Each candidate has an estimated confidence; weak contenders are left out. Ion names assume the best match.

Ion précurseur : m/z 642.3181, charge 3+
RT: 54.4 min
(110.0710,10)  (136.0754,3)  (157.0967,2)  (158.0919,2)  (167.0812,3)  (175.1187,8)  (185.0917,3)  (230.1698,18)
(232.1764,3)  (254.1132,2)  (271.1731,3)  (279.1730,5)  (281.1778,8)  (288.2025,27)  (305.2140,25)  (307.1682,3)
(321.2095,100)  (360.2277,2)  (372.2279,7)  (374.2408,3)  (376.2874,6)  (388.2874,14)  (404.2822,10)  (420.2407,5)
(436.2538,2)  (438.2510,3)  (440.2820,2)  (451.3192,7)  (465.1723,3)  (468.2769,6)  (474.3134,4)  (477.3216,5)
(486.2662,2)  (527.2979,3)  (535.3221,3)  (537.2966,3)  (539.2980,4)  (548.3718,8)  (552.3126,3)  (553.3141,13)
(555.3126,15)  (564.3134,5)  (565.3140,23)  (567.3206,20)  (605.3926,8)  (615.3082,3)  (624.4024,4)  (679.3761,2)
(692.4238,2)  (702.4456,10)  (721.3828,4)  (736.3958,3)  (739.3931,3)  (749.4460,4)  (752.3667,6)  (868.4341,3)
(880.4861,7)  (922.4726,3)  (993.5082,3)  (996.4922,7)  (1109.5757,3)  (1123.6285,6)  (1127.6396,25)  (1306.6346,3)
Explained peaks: y1 = 175.1187; y2 = 288.2025; b1 = 468.2769; b2 = 555.3126; b4 = 739.3931; b5 = 868.4341; b7 = 996.4922; b8 = 1109.5757; y1-NH3 = 158.0919; y2-NH3 = 271.1731; y4-CH4SO = 486.2662; y5-CH4SO = 615.3082; y6-CH4SO = 752.3667; y8-CH4SO = 922.4726; y9-CH4SO = 993.5082; y12-CH4SO = 1306.6346; b2-H2O = 537.2966; b4-H2O = 721.3828; a1 = 440.2820; immonium H = 110.0710; immonium Y = 136.0754; intact tag = 305.2140
Rank 1: (tmtpro)-YSPSEAGLHEM(ox)DIR
Est. probability: 99%
Alternatives: none found
Elemental formula: C76[13C]7H130N20[15N]2O28S; Backbone bonds with an ion: 8 of 13; Taxon: Mus musculus; Neutral mass: 1923.932 Da; Stretches of unproven order: P3-S4, A6-G7, H9-D12

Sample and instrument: Sample: Mus musculus. Experimental condition: material: chondrocytes; extract: total protein (unenriched); fraction: 03. Proteins were subjected to digestion with trypsin. Recorded on Orbitrap Fusion Lumos.